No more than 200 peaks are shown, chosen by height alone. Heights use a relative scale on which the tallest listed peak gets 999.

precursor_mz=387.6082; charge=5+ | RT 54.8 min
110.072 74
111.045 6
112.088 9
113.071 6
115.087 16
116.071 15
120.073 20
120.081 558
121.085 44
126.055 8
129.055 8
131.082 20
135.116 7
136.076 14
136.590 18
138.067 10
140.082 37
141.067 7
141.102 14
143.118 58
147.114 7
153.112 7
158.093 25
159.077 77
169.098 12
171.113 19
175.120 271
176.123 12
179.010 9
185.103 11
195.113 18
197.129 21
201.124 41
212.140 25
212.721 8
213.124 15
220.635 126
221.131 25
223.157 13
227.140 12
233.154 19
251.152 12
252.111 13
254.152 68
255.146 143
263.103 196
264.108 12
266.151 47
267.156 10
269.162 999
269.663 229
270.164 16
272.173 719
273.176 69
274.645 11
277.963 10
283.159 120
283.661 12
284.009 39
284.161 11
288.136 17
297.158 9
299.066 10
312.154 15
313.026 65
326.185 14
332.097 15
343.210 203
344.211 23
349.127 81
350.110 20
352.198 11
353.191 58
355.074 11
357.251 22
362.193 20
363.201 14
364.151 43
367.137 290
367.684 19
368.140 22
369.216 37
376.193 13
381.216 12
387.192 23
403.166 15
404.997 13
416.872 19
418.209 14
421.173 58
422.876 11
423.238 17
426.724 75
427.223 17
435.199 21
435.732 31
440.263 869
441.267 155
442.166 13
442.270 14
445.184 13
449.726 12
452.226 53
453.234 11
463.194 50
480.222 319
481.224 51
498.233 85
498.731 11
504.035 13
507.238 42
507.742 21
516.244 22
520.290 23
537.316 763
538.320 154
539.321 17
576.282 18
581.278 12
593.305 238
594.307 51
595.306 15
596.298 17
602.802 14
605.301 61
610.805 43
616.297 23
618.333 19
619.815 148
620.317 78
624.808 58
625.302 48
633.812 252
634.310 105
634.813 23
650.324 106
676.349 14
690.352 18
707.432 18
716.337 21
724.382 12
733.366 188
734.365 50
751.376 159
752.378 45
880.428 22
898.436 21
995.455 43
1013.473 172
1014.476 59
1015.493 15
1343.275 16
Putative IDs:
1. DNHLLGTFDLTGIPPAPR	almost certain, 99%
Calculated mass: 1933.0058 Da
Error: -0.6 ppm
Explained intensity: 84%
Bonds covered: 12 of 17
Taxon: Homo sapiens
Residues whose order the peaks leave open: D1-H3, L10-I13
Fragment annotation: 110.07 is Imm-H | 112.09 is Imm-R-NH3 | 120.08 is Imm-F | 121.09 is Imm-F iso1 | 131.08 is int GT-CO | 136.59 is y2++ | 141.07 is int GT-H2O | 141.10 is int PA-CO | 143.12 is int LG-CO | 158.09 is y1-NH3 | 159.08 is int GT | 169.10 is int PA | 171.11 is int LG | 175.12 is y1 | 176.12 is y1 iso1 | 195.11 is int PP | 220.64 is y4++ | 223.16 is int HL-CO | 251.15 is int HL | 252.11 is int NH | 255.15 is y2-NH3 | 263.10 is int FD | 264.11 is int FD iso1 | 266.15 is int PPA | 267.16 is int PPA iso1 | 269.16 is y5++ | 269.66 is y5++ iso1 | 270.16 is y5++ iso2 | 272.17 is y2 | 273.18 is y2 iso1 | 297.16 is b5++ | 326.19 is y3-NH3 | 343.21 is y3 | 344.21 is y3 iso1 | 349.13 is b3-H2O | 350.11 is b3-NH3 | 363.20 is int PPAP | 364.15 is int TFD | 367.14 is b3 | 368.14 is b3 iso1 | 369.22 is int TGIP | 376.19 is b7++ | 387.19 is int DLTG | 421.17 is int GTFD | 423.24 is y4-NH3 | 440.26 is y4 | 441.27 is y4 iso1 | 442.27 is y4 iso2 | 449.73 is b8++ | 452.23 is a4 | 453.23 is a4 iso1 | 463.19 is b4-NH3 | 480.22 is b4 | 481.22 is b4 iso1 | 498.23 is b9-H2O++ | 498.73 is b9-H2O++ iso1 | 507.24 is b9++ | 507.74 is b9++ iso1 | 520.29 is y5-NH3 | 537.32 is y5 | 538.32 is y5 iso1 | 539.32 is y5 iso2 | 576.28 is b5-NH3 | 593.31 is b5 | 594.31 is b5 iso1 | 595.31 is b5 iso2 | 605.30 is b11-H2O++ | 633.81 is b12-H2O++ | 634.31 is b12-H2O++ iso1 | 634.81 is b12-H2O++ iso2 | 650.32 is b6 | 690.35 is b13-H2O++ | 733.37 is b7-H2O | 734.37 is b7-H2O iso1 | 751.38 is b7 | 752.38 is b7 iso1 | 880.43 is b8-H2O | 898.44 is b8 | 995.46 is b9-H2O | 1013.47 is b9 | 1014.48 is b9 iso1

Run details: Sample origin: Homo sapiens. Peptides were produced with trypsin as the protease. The technique used to fragment the peptides was HCD.